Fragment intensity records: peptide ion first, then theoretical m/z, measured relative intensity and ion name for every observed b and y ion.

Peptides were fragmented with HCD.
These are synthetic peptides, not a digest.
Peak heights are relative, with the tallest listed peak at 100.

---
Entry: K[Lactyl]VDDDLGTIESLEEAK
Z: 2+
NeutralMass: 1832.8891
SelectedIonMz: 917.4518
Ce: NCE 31
m_z: [300.192, 1076.547, 1534.712, 415.219, 147.113, 805.394, 645.273, 530.246, 476.235, 1189.631, 218.150, 676.351, 1019.526, 347.193, 1419.685, 1304.658, 815.378, 758.357, 916.426, 817.394, 589.319, 623.296, 1633.780, 844.399, 1358.669, 710.346, 1245.584, 510.266]
i: [100, 82, 70, 64, 61, 49, 46, 46, 39, 37, 35, 35, 32, 30, 27, 19, 18, 15, 14, 13, 13, 10, 5, 2, 1, 1, 1, 1]
ion: ["b(2)", "y(10)", "y(14)", "b(3)", "y(1)", "y(7)", "b(5)", "b(4)", "y(4)", "y(11)", "y(2)", "y(6)", "y(9)", "y(3)", "y(13)", "y(12)", "b(7)", "b(6)", "b(8)", "y(15)++", "y(5)", "b(11)++", "y(15)", "b(15)++", "b(12)", "y(13)++", "b(11)", "y(9)++"]

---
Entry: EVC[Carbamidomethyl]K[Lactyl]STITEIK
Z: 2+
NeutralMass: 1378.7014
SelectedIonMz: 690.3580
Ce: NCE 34
m_z: [791.451, 490.287, 991.567, 260.197, 147.113, 704.419, 603.371, 389.239, 229.118, 496.287]
i: [100, 40, 38, 34, 32, 27, 14, 10, 9, 2]
ion: ["y(7)", "y(4)", "y(8)", "y(2)", "y(1)", "y(6)", "y(5)", "y(3)", "b(2)", "y(8)++"]

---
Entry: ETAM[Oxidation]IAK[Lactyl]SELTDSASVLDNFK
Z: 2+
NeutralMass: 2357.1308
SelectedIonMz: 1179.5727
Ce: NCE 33
m_z: [1525.738, 636.335, 1196.579, 1309.663, 408.224, 980.505, 1095.532, 449.170, 1796.891, 523.251, 1725.854, 147.113, 822.436, 735.404, 294.181, 302.135, 562.254]
i: [100, 93, 69, 60, 53, 50, 45, 44, 43, 41, 39, 39, 34, 33, 29, 28, 25]
ion: ["y(14)", "y(5)", "y(11)", "y(12)", "y(3)", "y(9)", "y(10)", "b(4)", "y(16)", "y(4)", "y(15)", "y(1)", "y(7)", "y(6)", "y(2)", "b(3)", "b(5)"]

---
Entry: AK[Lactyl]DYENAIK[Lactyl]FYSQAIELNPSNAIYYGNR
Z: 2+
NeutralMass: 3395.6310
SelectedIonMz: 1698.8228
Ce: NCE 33
m_z: [1154.559, 1268.602, 175.119, 387.187, 864.373, 1510.729]
i: [100, 72, 61, 51, 47, 43]
ion: ["y(10)", "y(11)", "y(1)", "b(3)", "b(7)", "y(13)"]

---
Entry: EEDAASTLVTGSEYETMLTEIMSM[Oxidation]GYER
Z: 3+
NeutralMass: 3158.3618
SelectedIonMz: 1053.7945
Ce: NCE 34
m_z: [758.314, 889.354, 1232.529, 175.119, 524.246, 1002.438, 1131.481, 1345.613, 304.162, 516.194, 467.225, 374.119, 671.282, 817.357, 445.157, 916.426, 259.092, 704.273]
i: [100, 98, 95, 75, 72, 62, 59, 49, 37, 31, 22, 21, 21, 21, 21, 20, 18, 14]
ion: ["y(6)", "y(7)", "y(10)", "y(1)", "y(4)", "y(8)", "y(9)", "y(11)", "y(2)", "b(5)", "y(3)", "b(3)", "y(5)", "b(8)", "b(4)", "b(9)", "b(2)", "b(7)"]

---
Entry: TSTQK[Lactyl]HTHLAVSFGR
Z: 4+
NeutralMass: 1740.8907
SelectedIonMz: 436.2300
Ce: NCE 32
m_z: [466.241, 232.140, 636.346, 175.119, 565.309, 379.209, 497.241, 662.860, 589.302, 189.087, 233.624, 393.204, 553.783, 547.622, 749.430, 726.889, 518.611, 494.272, 442.242, 562.802, 504.260, 190.108, 375.219, 283.158, 369.524, 523.267, 484.928, 856.416, 886.489, 375.537, 378.188, 618.309, 286.143, 331.830, 987.537, 1124.596, 443.748, 755.368]
i: [100, 65, 65, 57, 47, 37, 28, 26, 25, 22, 15, 15, 14, 13, 13, 13, 11, 10, 10, 8, 7, 6, 5, 4, 3, 3, 2, 2, 2, 2, 2, 2, 2, 2, 1, 1, 1, 1]
ion: ["y(4)", "y(2)", "y(6)", "y(1)", "y(5)", "y(3)", "b(8)++", "y(11)++", "b(10)++", "b(2)", "y(4)++", "b(10)+++", "b(9)++", "y(14)+++", "y(7)", "y(12)++", "y(13)+++", "y(9)++", "y(11)+++", "y(10)++", "b(13)+++", "y(3)++", "y(7)++", "y(5)++", "b(9)+++", "b(14)+++", "y(12)+++", "b(7)", "y(8)", "y(10)+++", "b(6)++", "b(5)", "b(7)+++", "b(8)+++", "y(9)", "y(10)", "y(8)++", "b(6)"]

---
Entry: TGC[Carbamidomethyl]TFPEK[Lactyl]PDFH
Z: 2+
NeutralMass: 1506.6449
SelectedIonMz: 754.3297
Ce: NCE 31
m_z: [941.436, 515.225, 1088.505, 156.077, 715.341, 319.107, 303.145, 471.222, 159.076, 844.384, 1189.552, 418.172, 703.806, 544.756, 420.155, 676.795, 993.435]
i: [100, 82, 29, 25, 21, 18, 18, 14, 10, 9, 8, 4, 3, 2, 2, 1, 1]
ion: ["y(7)", "y(4)", "y(8)", "y(1)", "y(5)", "b(3)", "y(2)", "y(7)++", "b(2)", "y(6)", "y(9)", "y(3)", "y(11)++", "y(8)++", "b(4)", "b(11)++", "b(8)"]

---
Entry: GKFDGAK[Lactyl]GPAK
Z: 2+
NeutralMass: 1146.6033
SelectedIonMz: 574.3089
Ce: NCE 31
m_z: [833.415, 186.124, 962.494, 372.224, 815.426, 147.113, 315.203, 700.399, 448.219, 417.211, 333.192, 572.340, 643.377, 218.150, 545.798, 1001.505, 776.394]
i: [100, 47, 36, 34, 32, 20, 17, 16, 16, 12, 8, 7, 7, 7, 3, 2, 2]
ion: ["b(8)", "b(2)", "y(9)", "y(4)", "y(8)", "y(1)", "y(3)", "y(7)", "b(4)", "b(8)++", "b(3)", "y(5)", "y(6)", "y(2)", "y(10)++", "b(10)", "b(7)"]

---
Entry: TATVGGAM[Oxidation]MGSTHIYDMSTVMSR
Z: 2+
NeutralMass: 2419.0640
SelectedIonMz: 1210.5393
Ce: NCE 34
m_z: [175.119, 1089.470, 811.380, 1584.714, 1202.554, 1339.613, 926.407, 262.151, 1124.497, 173.092]
i: [100, 95, 92, 53, 53, 48, 48, 41, 37, 24]
ion: ["y(1)", "y(9)", "y(7)", "y(14)", "y(10)", "y(11)", "y(8)", "y(2)", "y(21)++", "b(2)"]

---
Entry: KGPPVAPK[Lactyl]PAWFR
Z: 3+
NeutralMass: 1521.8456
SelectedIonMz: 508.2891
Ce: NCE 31
m_z: [508.267, 676.357, 550.335, 487.266, 175.119, 479.298, 338.682, 579.304, 847.504, 973.525, 322.187, 876.473, 424.255, 472.782, 190.618, 380.229, 186.124, 283.176, 522.785, 438.740, 1044.562, 254.637, 669.372, 275.671, 572.319, 1015.594]
i: [100, 40, 12, 8, 7, 5, 4, 3, 2, 2, 1, 1, 1, 1, 1, 1, 1, 1, 1, 1, 1, 1, 1, 1, 1, 1]
ion: ["y(3)", "y(5)", "b(6)", "y(7)++", "y(1)", "b(5)", "y(5)++", "y(4)", "b(8)", "y(7)", "y(2)", "y(6)", "b(8)++", "b(9)++", "b(4)++", "b(4)", "b(2)", "b(3)", "y(8)++", "y(6)++", "y(8)", "y(3)++", "y(11)++", "b(6)++", "y(9)++", "b(10)"]

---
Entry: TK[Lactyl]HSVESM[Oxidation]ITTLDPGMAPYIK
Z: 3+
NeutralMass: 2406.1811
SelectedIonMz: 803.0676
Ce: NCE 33
m_z: [876.465, 520.313, 147.113, 754.373, 988.440, 991.492, 779.412, 439.230, 438.736, 494.724, 841.405, 260.197, 1205.623, 591.350, 526.262, 601.790, 1101.525, 302.171]
i: [100, 62, 41, 26, 24, 24, 20, 20, 19, 18, 18, 14, 14, 13, 11, 8, 8, 7]
ion: ["y(8)", "y(4)", "y(1)", "b(6)", "b(8)", "y(9)", "y(7)", "b(3)", "y(8)++", "b(8)++", "b(7)", "y(2)", "y(11)", "y(5)", "b(4)", "b(10)++", "b(9)", "b(2)"]

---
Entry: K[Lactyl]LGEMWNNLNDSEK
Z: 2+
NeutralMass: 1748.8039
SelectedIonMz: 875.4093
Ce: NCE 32
m_z: [314.207, 1436.611, 1119.506, 371.229, 592.257, 933.427, 1250.547, 500.271, 147.113, 819.384, 705.341, 478.214, 363.187, 802.357, 631.312, 1549.695, 276.155, 1379.590, 466.221, 410.196, 817.391, 775.351, 1158.561, 625.777, 1045.477, 1272.604, 1387.631]
i: [100, 81, 75, 63, 61, 52, 49, 39, 38, 37, 28, 26, 26, 19, 16, 14, 11, 9, 4, 3, 3, 3, 2, 1, 1, 1, 1]
ion: ["b(2)", "y(12)", "y(9)", "b(3)", "y(5)", "y(8)", "y(10)", "b(4)", "y(1)", "y(7)", "y(6)", "y(4)", "y(3)", "b(13)++", "b(5)", "y(13)", "y(2)", "y(11)", "b(7)++", "y(7)++", "b(6)", "y(13)++", "b(9)", "y(10)++", "b(8)", "b(10)", "b(11)"]

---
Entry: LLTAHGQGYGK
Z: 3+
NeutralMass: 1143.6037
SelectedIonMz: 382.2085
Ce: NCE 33
m_z: [373.683, 609.299, 204.134, 746.358, 147.113, 424.219, 459.725, 409.201, 367.198, 817.395, 227.175]
i: [100, 82, 51, 26, 24, 23, 23, 18, 14, 9, 6]
ion: ["y(7)++", "y(6)", "y(2)", "y(7)", "y(1)", "y(4)", "y(9)++", "y(8)++", "y(3)", "y(8)", "b(2)"]